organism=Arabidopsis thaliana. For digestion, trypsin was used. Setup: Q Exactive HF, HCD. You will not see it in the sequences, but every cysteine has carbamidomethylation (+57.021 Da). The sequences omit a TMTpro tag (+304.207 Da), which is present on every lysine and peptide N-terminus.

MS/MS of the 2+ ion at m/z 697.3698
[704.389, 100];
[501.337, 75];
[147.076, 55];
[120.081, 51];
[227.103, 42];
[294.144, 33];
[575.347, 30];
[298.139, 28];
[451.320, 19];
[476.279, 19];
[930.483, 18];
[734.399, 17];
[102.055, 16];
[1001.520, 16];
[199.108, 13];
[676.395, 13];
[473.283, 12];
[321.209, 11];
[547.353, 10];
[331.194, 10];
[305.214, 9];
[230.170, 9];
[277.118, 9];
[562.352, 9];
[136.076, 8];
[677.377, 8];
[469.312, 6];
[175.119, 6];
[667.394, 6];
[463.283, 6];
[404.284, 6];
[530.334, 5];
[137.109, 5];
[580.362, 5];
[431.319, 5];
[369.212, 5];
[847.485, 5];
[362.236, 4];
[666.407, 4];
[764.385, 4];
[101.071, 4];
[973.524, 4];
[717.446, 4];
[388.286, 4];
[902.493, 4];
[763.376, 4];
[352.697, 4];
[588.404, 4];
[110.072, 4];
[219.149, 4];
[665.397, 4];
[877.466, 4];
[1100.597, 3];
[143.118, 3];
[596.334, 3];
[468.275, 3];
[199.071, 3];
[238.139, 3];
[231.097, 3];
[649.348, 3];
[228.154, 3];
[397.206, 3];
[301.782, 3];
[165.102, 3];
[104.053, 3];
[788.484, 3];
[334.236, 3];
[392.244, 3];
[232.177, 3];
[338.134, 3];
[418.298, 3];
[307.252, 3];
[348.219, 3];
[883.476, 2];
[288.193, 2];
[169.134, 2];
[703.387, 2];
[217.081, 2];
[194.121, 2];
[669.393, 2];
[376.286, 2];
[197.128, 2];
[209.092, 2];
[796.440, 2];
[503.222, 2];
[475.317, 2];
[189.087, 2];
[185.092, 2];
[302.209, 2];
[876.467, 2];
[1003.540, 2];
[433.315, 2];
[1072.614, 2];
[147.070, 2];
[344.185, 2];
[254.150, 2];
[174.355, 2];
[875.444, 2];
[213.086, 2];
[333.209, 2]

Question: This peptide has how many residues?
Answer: The peptide is 10 residues long.

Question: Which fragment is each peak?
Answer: 101.07 = Imm-Q, 102.06 = Imm-E, 120.08 = Imm-F, 147.08 = y1, 199.11 = internal-EP-CO, 209.09 = internal-EP-H2O, 227.10 = internal-EP, 277.12 = y2-NH3, 294.14 = y2, 298.14 = internal-PEA, 305.21 = intact tag, 362.24 = b1, 397.21 = internal-PEAV, 476.28 = b2, 547.35 = a3, 575.35 = b3, 676.40 = a4, 704.39 = b4, 902.49 = a6, 930.48 = b6, 973.52 = a7, 1001.52 = b7, 1100.60 = b8

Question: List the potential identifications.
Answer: GNVEPEAVFQ (prob. 0.99)

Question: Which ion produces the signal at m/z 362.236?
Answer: The ion observed at m/z 362.236 is b1. It represents the first residue (G), charge 1+.